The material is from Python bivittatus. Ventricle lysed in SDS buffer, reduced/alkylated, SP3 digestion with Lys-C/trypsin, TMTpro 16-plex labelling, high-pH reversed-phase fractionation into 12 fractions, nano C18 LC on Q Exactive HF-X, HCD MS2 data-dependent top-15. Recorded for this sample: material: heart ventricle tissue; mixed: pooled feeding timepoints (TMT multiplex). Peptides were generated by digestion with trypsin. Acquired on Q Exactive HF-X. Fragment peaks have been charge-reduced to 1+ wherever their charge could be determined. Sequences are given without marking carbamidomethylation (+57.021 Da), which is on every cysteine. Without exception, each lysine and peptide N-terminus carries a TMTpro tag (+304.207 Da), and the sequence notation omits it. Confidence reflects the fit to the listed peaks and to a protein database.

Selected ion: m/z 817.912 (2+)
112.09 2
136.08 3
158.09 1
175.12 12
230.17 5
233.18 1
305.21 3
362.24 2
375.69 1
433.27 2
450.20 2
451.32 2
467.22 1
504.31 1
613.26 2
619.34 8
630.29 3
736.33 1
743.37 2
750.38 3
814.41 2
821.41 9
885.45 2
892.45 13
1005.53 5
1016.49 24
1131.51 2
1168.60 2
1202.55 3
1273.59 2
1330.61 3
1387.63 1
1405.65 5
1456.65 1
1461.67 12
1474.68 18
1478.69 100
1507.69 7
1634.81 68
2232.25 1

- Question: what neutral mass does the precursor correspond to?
  (m/z − 1.00728) × 2 = 1633.809 Da.

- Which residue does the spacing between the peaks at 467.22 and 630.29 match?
  The match is tyrosine (Y): gap 163.07, residue mass 163.06.

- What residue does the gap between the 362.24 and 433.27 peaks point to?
  Subtraction gives 71.03, which matches the residue mass of alanine (A) (71.04).

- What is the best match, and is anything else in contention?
    GAADMAAIYYER | 0.99

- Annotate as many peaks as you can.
  112.09 [immonium R-NH3] | 136.08 [immonium Y] | 158.09 [y1-NH3+] | 175.12 [y1+] | 305.21 [whole tag] | 362.24 [b1+] | 433.27 [b2+] | 450.20 [y3-NH3+] | 467.22 [y3+] | 504.31 [b3+] | 613.26 [y4-NH3+] | 619.34 [b4+] | 630.29 [y4+] | 743.37 [y5+] | 750.38 [b5+] | 814.41 [y6+] | 821.41 [b6+] | 885.45 [y7+] | 892.45 [b7+] | 1005.53 [b8+] | 1016.49 [y8+] | 1131.51 [y9+] | 1168.60 [b9+] | 1202.55 [y10+] | 1273.59 [y11+] | 1634.81 [parent+]

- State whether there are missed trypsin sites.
  None present.

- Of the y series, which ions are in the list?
  y1, y3, y4, y5, y6, y7, y8, y9, y10 and y11.